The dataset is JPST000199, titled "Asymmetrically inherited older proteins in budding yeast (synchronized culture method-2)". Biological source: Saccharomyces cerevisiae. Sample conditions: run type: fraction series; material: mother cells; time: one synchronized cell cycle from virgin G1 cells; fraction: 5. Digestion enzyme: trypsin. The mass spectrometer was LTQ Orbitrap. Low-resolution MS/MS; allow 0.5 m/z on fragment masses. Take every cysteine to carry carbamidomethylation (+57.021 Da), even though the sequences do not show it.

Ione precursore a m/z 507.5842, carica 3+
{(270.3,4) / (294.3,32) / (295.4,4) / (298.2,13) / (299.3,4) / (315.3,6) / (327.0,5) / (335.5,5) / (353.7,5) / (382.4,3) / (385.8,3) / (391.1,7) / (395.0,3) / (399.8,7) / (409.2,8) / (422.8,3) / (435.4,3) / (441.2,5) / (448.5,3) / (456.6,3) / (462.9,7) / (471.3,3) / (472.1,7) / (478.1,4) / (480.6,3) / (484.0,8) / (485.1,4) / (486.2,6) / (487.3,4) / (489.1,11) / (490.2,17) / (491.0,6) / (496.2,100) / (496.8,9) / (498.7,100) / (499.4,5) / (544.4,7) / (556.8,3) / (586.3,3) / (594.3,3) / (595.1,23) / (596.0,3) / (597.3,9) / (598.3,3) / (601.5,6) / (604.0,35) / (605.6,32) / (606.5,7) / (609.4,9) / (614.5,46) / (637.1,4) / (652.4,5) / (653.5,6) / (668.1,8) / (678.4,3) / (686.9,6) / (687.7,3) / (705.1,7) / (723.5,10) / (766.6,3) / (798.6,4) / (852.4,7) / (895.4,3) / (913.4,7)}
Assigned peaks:
- y2, 294.3
- b2-17, 298.2
- b2, 315.3
- b6^2, 399.8
- y3, 409.2
- b9^2, 556.8
- y10^2, 604.0
- b10-18^2, 605.6
- y5, 609.4
- b10^2, 614.5
- b5-17, 652.4
- y11^2, 668.1
- y6, 723.5
- y7, 852.4
Proposed sequence: WKPEQENTVDFK
Probability: 99%
Modifications: none
Calculated mass: 1519.7307 Da
Error: +0.0 ppm
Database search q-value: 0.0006
Protein's organism: Saccharomyces cerevisiae
Residues the ladder does not order: P3-Q5, T8-V9, F11-K12